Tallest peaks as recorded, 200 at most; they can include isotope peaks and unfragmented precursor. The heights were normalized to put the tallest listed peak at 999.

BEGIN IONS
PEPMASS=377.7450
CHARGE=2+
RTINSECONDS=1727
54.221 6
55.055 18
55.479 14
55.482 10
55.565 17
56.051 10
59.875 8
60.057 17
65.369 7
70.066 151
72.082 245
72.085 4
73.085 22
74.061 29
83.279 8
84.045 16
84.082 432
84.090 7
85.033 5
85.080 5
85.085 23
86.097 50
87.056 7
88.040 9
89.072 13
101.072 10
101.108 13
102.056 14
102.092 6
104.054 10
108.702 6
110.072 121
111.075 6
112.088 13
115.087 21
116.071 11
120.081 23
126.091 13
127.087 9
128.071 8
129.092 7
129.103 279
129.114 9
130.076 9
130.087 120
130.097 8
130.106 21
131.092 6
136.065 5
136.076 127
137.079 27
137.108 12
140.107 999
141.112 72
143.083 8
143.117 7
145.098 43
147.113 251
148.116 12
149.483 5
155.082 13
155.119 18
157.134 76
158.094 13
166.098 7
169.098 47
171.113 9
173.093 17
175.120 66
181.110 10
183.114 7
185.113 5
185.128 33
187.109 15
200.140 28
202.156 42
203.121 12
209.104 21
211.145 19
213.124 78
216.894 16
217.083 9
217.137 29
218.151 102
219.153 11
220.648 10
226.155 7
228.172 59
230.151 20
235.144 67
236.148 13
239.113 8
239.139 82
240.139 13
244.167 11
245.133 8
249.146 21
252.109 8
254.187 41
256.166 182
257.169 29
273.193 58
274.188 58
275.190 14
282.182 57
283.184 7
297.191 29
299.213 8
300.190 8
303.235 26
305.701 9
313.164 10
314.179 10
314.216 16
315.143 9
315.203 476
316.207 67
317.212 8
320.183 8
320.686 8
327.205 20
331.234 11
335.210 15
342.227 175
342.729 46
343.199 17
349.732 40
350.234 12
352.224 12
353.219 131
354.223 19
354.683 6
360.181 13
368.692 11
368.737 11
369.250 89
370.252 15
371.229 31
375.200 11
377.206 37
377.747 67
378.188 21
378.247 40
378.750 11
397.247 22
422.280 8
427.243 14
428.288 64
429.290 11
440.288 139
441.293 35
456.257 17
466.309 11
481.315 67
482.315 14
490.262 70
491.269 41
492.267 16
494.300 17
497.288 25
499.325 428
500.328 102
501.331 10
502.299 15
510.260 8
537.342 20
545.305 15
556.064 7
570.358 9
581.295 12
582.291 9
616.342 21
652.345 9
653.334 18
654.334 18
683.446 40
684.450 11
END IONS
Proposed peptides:
1. LAAK(prop)APK (confidence 90%)
Mods: propionylation on K4; Chemical formula: C35H63N9O9; Matched intensity: 44%; Protein match: SWI/SNF-related matrix-associated actin-dependent regulator of chromatin subfamily A member 1 (SMARCA1, P28370); Residues: 68-74; Measured neutral mass: 753.475 Da; Order not fixed by the main ion series: L1-A2
Fragment annotation: 70.066 (imm. P), 84.082 (imm. K-NH3), 86.097 (imm. L/I), 101.108 (imm. K), 129.103 (y1-H2O), 130.087 (y1-NH3), 131.092 (y1-NH3 iso1), 147.113 (y1), 148.116 (y1 iso1), 157.134 (a2), 185.128 (b2), 220.648 (b4^2), 226.155 (y2-H2O), 228.172 (a3), 244.167 (y2), 256.166 (b3), 257.169 (b3 iso1), 297.191 (y3-H2O), 315.203 (y3), 316.207 (y3 iso1), 317.212 (y3 iso2), 327.205 (int. AAK(prop)), 353.219 (int. K(prop)AP), 354.223 (int. K(prop)AP iso1), 368.737 (parent-H2O^2), 377.747 (parent^2), 378.247 (parent^2 iso1), 378.750 (parent^2 iso2), 422.280 (b4-H2O), 440.288 (b4), 441.293 (b4 iso1), 481.315 (y4-H2O), 482.315 (y4-H2O iso1), 494.300 (b5-NH3), 499.325 (y4), 500.328 (y4 iso1), 501.331 (y4 iso2), 570.358 (y5)

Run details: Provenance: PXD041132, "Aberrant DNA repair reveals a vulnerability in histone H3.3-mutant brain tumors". Biological source: Homo sapiens. Recorded for this sample: strain: U2OS; material: cells (histone gel bands from total extract). Digestion of the proteins employed trypsin. The measurements used Q Exactive HF as the mass spectrometer and HCD for fragmentation.